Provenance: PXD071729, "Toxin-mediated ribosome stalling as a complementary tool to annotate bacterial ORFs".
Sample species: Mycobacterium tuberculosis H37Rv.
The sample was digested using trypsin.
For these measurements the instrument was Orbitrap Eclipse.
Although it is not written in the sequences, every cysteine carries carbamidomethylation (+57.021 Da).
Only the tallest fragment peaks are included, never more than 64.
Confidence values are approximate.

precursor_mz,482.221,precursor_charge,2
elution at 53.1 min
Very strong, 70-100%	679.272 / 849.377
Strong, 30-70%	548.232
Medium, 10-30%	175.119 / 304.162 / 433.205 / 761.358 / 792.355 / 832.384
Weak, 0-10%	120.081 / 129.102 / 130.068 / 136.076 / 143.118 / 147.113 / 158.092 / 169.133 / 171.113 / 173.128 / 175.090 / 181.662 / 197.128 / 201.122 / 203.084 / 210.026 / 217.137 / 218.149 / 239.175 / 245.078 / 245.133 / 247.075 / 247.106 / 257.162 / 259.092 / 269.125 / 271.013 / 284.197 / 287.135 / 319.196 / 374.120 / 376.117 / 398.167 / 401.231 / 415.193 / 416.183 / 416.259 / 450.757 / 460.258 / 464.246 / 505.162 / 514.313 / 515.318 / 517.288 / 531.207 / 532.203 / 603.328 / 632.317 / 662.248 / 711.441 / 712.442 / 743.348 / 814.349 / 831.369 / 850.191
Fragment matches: y1 = 175.119, y3 = 460.258, y4 = 517.288, y5 = 632.317, y6 = 761.358, y7 = 832.384, b2 = 203.084, y1-NH3 = 158.092, y2-NH3 = 257.162, y6-H2O = 743.348, a2 = 175.090
Possible peptides:
* MAEDGWVR (99%)
Mods: none | Elemental formula: C41H62N12O13S | Monoisotopic mass: 962.4280 Da | Cleavages seen: 6 of 7 | Source protein: Uncharacterized protein Rv1260 (Rv1260, P9WM51) | Residues: 246-253 | Protein's organism: Mycobacterium tuberculosis | Order not shown by the fragments: W6-V7
Probable co-eluting peptide: IGIMDEER [z=2] - b2 = 171.113, b3 = 284.197, y2 = 304.162, y3 = 433.205, y4 = 548.232, y5 = 679.272, y6 = 792.355, y7 = 849.377